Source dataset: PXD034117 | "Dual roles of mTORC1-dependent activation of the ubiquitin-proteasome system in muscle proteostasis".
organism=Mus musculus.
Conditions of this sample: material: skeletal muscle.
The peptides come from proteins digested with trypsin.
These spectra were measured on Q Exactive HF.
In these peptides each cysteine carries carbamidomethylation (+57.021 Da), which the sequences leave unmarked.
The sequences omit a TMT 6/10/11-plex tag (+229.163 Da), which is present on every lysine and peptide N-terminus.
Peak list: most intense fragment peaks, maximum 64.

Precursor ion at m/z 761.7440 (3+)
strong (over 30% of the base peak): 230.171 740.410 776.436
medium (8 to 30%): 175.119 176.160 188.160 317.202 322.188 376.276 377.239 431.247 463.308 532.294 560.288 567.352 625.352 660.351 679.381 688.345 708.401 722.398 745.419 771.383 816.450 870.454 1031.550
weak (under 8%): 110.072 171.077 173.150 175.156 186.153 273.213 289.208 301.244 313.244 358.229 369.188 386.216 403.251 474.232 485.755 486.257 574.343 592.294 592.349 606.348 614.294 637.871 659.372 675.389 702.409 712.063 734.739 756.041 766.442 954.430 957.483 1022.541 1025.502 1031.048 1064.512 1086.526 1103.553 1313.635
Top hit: SNEQM(ox)VSEKPSESK, 99%
Modifications: oxidation on M5
Theoretical neutral mass: 2282.2033 Da
Error: +3.0 ppm
Bonds covered: 11 of 13
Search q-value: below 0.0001
Protein: Calpastatin (Cast, P51125)
Location: 165-178
Neutral mass: 2282.210 Da
Fragment assignments:
m/z 230.17: intact tag
m/z 289.21: a(1)
m/z 317.20: b(1)
m/z 376.28: y(1)
m/z 403.25: a(2)
m/z 431.25: b(2)
m/z 463.31: y(2)
m/z 532.29: a(3)
m/z 560.29: b(3)
m/z 567.35: y(6)++
m/z 574.34: y(3)-H2O
m/z 592.35: y(3)
m/z 660.35: a(4)
m/z 675.39: y(8)++
m/z 679.38: y(4)
m/z 688.35: b(4)
m/z 740.41: parent-CH4SO+++
m/z 771.38: b(5)-CH4SO
m/z 776.44: y(5)
m/z 870.45: b(6)-CH4SO
m/z 957.48: b(7)-CH4SO
m/z 1086.53: b(8)-CH4SO